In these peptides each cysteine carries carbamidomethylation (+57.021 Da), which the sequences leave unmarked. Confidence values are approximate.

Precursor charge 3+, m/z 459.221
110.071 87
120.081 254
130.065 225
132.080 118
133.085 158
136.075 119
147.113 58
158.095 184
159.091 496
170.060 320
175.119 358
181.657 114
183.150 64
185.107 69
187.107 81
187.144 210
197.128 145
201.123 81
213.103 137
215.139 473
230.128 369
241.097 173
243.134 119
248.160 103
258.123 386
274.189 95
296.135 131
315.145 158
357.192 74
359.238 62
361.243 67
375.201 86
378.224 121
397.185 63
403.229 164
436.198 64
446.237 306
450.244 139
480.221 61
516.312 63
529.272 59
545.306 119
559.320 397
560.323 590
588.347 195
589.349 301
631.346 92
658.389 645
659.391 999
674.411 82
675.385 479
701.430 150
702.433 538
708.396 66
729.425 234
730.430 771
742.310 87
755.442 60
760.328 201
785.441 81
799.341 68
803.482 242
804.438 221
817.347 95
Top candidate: SEDHYLDIEVR (good)
Theoretical neutral mass: 1374.6416 Da; Backbone bonds with an ion: 5 of 10; Species: Mycobacterium tuberculosis; Observed mass: 1374.641 Da; Residues whose order the peaks leave open: S1-L6
Assigned peaks: 175.119 (y(1)), 158.095 (y(1)-NH3), 403.229 (y(3)), 136.075 (Y immonium), 274.189 (y(2)), 631.346 (y(5)), 110.071 (H immonium), 516.312 (y(4))
Probably mixed in: WAVLAAER (2+, m/z 458.26): 258.123 (b(2)), 357.192 (b(3)), 375.201 (y(3)), 446.237 (y(4)), 559.320 (y(5)), 658.389 (y(6)), 729.425 (y(7))

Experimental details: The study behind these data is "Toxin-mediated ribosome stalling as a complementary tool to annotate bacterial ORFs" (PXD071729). Species sampled: Mycobacterium tuberculosis H37Rv. Protein cleavage by trypsin. The instrument in this experiment was Orbitrap Eclipse.